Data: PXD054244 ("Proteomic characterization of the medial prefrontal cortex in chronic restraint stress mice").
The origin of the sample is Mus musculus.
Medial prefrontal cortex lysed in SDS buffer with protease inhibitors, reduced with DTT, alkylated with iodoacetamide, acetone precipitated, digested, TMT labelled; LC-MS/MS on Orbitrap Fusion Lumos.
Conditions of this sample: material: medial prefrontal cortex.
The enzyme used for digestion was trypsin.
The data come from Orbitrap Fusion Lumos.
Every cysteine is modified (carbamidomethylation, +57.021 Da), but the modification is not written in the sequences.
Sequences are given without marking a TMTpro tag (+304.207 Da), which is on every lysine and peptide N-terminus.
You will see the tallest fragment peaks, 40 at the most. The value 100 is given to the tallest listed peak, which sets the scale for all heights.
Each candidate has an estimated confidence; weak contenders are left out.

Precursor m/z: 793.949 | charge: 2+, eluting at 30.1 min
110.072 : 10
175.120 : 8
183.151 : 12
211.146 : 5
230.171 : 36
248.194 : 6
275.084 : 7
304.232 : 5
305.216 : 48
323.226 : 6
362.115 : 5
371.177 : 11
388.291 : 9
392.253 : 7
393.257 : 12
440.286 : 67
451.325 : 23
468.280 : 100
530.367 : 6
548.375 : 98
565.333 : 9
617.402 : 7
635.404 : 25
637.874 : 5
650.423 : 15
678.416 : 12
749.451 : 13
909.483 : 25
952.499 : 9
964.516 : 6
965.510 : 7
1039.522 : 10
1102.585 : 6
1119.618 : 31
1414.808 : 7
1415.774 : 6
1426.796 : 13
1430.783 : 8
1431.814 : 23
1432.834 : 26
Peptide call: YPICNSPK, secure, 99%
Formula: C59[13C]14H117N13[15N]4O19S | Calculated monoisotopic mass: 1585.8783 Da | Explained intensity: 73% | Cleavages seen: 7 of 7 | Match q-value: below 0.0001 | Protein match: Receptor-type tyrosine-protein phosphatase zeta (Ptprz1, B9EKR1) | Species: Mus musculus | Precursor neutral mass: 1585.883 Da | Order taken from the database: none
Marked peaks:
ion	m/z
y1	451.325
y2	548.375
y3	635.404
y4	749.451
y5	909.483
y7	1119.618
b1	468.280
b2	565.333
b3	678.416
b5	952.499
b6	1039.522
y2-18	530.367
y3-18	617.402
y7-17	1102.585
a1	440.286
a3	650.423
internal PI-28	183.151
internal PI	211.146
internal CN	275.084
internal CNS	362.115
internal PIC	371.177
whole tag	305.216